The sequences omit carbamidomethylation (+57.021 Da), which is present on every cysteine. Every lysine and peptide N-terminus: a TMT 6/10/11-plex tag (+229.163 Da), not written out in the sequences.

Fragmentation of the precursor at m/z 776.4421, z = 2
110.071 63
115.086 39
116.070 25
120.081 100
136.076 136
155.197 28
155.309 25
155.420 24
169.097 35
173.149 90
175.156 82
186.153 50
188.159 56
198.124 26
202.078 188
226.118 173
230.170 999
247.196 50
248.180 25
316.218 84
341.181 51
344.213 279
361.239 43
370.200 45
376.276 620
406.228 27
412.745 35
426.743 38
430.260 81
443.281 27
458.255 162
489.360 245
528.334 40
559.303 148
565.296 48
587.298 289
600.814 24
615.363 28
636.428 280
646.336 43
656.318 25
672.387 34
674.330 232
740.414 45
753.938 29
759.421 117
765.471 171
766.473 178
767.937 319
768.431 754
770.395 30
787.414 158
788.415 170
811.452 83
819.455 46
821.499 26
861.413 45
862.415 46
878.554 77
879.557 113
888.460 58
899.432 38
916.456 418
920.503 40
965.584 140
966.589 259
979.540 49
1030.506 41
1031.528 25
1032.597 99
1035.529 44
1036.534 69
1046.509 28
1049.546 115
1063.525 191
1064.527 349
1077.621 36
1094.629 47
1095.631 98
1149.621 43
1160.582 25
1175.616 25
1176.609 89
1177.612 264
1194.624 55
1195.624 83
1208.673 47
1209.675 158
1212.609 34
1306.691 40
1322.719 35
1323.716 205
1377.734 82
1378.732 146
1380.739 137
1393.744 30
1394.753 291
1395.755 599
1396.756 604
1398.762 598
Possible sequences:
  NNESLEFLK: secure
Precursor mass error: -0.9 ppm; Explained intensity: 39%; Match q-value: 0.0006; From protein: Nitrilase family protein (EU348_13695, A0A411DPA3); Precursor neutral mass: 1550.870 Da; Order not shown by the fragments: none
Assigned peaks:
| m/z | ion |
|---|---|
| 120.08 | F immonium |
| 230.17 | intact tag |
| 316.22 | a(1) |
| 344.21 | b(1) |
| 376.28 | y(1) |
| 430.26 | a(2) |
| 458.26 | b(2) |
| 489.36 | y(2) |
| 559.30 | a(3) |
| 587.30 | b(3) |
| 636.43 | y(3) |
| 646.34 | a(4) |
| 656.32 | b(4)-18 |
| 674.33 | b(4) |
| 759.42 | a(5) |
| 765.47 | y(4) |
| 787.41 | b(5) |
| 878.55 | y(5) |
| 888.46 | a(6) |
| 899.43 | b(6)-17 |
| 916.46 | b(6) |
| 965.58 | y(6) |
| 1035.53 | a(7) |
| 1063.53 | b(7) |
| 1094.63 | y(7) |
| 1176.61 | b(8) |
| 1208.67 | y(8) |

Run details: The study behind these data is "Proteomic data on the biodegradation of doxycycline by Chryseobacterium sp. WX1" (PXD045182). Sample source (organism): Chryseobacterium sp. P567. Recorded for this sample: strain: WX1; material: cells; time: 24 h; medium: doxycycline degradation medium. Digestion was done with trypsin. Recorded with HCD fragmentation (instrument: Orbitrap Exploris 480).